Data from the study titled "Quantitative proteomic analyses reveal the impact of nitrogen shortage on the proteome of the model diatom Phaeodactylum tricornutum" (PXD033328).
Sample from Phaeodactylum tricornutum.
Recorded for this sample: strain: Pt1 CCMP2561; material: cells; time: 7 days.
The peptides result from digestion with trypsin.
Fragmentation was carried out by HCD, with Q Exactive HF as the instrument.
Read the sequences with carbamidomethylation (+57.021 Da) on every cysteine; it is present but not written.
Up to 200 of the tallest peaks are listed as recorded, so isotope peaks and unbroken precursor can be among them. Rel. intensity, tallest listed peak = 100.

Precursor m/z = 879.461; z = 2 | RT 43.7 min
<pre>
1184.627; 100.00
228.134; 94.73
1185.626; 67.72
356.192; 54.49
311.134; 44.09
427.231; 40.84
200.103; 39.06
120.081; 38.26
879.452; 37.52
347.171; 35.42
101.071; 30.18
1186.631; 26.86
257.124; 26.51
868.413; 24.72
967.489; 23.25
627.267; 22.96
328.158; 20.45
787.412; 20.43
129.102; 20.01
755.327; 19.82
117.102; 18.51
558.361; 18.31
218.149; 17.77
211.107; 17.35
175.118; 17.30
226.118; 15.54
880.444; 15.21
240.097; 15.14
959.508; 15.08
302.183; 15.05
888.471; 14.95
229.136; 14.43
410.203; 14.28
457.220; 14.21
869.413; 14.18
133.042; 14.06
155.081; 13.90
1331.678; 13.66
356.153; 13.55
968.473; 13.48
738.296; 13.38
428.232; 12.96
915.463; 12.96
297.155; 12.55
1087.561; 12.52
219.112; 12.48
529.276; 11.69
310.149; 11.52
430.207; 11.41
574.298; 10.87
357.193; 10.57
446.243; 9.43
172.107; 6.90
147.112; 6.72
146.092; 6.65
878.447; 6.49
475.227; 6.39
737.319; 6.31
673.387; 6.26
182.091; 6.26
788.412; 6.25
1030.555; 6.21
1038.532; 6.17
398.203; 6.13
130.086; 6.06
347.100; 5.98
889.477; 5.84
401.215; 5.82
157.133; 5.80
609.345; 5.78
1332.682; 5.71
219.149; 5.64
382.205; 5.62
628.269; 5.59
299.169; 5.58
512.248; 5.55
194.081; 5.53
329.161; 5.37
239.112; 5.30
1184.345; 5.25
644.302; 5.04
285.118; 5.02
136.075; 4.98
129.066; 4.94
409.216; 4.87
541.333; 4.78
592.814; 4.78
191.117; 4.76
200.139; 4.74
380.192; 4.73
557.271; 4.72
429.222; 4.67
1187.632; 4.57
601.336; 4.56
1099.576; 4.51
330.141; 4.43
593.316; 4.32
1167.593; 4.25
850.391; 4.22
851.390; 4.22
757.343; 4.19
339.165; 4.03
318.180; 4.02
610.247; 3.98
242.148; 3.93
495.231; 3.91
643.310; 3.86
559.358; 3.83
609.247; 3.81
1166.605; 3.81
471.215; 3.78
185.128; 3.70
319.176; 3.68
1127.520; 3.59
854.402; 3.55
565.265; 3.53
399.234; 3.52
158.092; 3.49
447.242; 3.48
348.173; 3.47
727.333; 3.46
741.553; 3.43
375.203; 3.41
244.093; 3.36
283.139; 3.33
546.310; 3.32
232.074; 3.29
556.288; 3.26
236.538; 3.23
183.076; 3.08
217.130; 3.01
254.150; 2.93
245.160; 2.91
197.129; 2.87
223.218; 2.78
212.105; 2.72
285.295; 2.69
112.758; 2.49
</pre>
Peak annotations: 101.071 [imm Q] | 120.081 [imm F] | 129.102 [y1-18] | 130.086 [y1-17] | 147.112 [y1] | 200.103 [GAA internal] | 200.139 [a2] | 211.107 [b2-17] | 218.149 [y2] | 226.118 [PGA internal] | 228.134 [b2] | 229.136 [b2 M+1] | 297.155 [PGAA internal] | 328.158 [QQA internal] | 329.161 [QQA internal M+1] | 339.165 [b3-17] | 347.171 [QAF internal] | 348.173 [QAF internal M+1] | 356.192 [b3] | 357.193 [b3 M+1] | 398.203 [PGAAT internal] | 399.234 [a4] | 409.216 [b4-18] | 410.203 [b4-17] | 427.231 [b4] | 428.232 [b4 M+1] | 471.215 [NDQL internal] | 475.227 [QQAF internal] | 512.248 [PGAATN internal] | 541.333 [y5-17] | 556.288 [b5-18] | 557.271 [b5-17] | 558.361 [y5] | 574.298 [b5] | 592.814 [y12^2+] | 593.316 [y12^2+ M+1] | 673.387 [y6] | 888.471 [y8] | 889.477 [y8 M+1] | 959.508 [y9] | 1030.555 [y10] | 1087.561 [y11] | 1166.605 [y12-18] | 1167.593 [y12-17] | 1184.627 [y12] | 1185.626 [y12 M+1] | 1186.631 [y12 M+2] | 1187.632 [y12 M+3] | 1331.678 [y13] | 1332.682 [y13 M+1]
Top candidate: VQQAFPGAATNDQLVAK (confidence 99%)
PTMs: none; Chemical formula: C77H124N22O25; Calculated monoisotopic mass: 1756.9108 Da